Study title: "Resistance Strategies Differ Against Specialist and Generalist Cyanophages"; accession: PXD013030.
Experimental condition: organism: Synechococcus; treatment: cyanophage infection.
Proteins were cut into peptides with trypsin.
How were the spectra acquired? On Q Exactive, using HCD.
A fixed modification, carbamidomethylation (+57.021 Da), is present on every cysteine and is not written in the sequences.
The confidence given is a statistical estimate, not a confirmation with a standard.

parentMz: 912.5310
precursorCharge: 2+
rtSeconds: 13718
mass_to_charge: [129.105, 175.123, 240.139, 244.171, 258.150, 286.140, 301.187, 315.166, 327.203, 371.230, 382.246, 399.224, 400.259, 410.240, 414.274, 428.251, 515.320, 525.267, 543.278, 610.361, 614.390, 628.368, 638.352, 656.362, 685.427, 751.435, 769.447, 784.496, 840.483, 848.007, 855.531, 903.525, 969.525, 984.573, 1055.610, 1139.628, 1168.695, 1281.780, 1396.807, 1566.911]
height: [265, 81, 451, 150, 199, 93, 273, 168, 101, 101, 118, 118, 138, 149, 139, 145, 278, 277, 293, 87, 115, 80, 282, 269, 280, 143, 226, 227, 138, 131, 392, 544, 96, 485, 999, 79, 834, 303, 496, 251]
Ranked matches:
- EKGIDILAEAVAVTLGPK (0.99)
Modified residues: none
Error: +3.9 ppm
Intensity explained: 85%
Backbone bonds with an ion: 15 of 17
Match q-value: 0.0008
Measured neutral mass: 1823.047 Da
Order taken from the database: G16-K18
Peaks accounted for:
286.140,int(GID)
301.187,y(3)
315.166,b(3)
371.230,int(VAVT)
399.224,int(GIDI)
400.259,a(4)
410.240,b(4)-18
414.274,y(4)
428.251,b(4)
515.320,y(5)
525.267,b(5)-18
543.278,b(5)
614.390,y(6)
628.368,a(6)
638.352,b(6)-18
656.362,b(6)
685.427,y(7)
751.435,b(7)-18
769.447,b(7)
784.496,y(8)
840.483,b(8)
848.007,y(17)^2+
855.531,y(9)
903.525,precursor-18^2+
969.525,b(9)
984.573,y(10)
1055.610,y(11)
1139.628,b(11)
1168.695,y(12)
1281.780,y(13)
1396.807,y(14)
1566.911,y(16)